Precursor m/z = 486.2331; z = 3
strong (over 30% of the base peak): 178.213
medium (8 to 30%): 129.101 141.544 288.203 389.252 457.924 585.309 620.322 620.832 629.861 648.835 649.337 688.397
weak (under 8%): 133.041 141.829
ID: C[Carbamidomethyl]GAEDHVEAVK[GG]K (more likely than not) / C[Carbamidomethyl]GAEDHVEAVKK[GG] (less likely)
Too few site-determining ions to place the modification firmly.
Measured neutral mass: 1455.677 Da
Annotation for the first candidate: y2 (389.252), y5 (688.397), y10^2 (620.322), y11^2 (648.835), y1-H2O (129.101), a1 (133.041), y11^2 isotope (649.337)

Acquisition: The sample was sourced from Homo sapiens. Experimental condition: strain: HEK293T; material: cells; genotype: mysterin RING finger mutant (H4014N) overexpression; extract: K-ε-GG ubiquitin remnant peptide enrichment. Peptides were produced with trypsin as the protease. Setup: Orbitrap Fusion Lumos, HCD.